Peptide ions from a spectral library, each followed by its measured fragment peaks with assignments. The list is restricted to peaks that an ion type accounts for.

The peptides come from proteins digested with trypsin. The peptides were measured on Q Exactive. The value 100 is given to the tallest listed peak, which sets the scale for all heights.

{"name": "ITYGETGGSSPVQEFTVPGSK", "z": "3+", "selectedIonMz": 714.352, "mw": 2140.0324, "peaks": {"120.081": [9, "immonium F"],"129.102": [3, "y1-H2O"],"136.076": [11, "immonium Y"],"147.113": [5, "y1"],"187.144": [9, "a2"],"197.129": [8, "b2-H2O"],"215.139": [7, "b2"],"216.134": [3, "y2-H2O"],"234.145": [8, "y2"],"242.113": [6, "PGS internal"],"258.109": [6, "QE internal"],"291.166": [6, "y3"],"325.187": [10, "PVQ internal"],"370.209": [6, "y4-H2O"],"388.219": [100, "y4"],"451.184": [4, "TYGE internal"],"487.287": [11, "y5"],"487.751": [5, "y9-H2O++"],"488.253": [6, "y9-H2O++ iso1"],"504.242": [4, "VQEF internal"],"588.334": [7, "y6"],"735.405": [14, "y7"],"761.349": [3, "b8-H2O"],"848.381": [4, "b9-H2O"],"864.446": [13, "y8"],"935.412": [7, "b10-H2O"],"953.426": [3, "b10"],"975.485": [6, "y9-NH3"],"992.504": [9, "y9"]}}
Confidence: 99%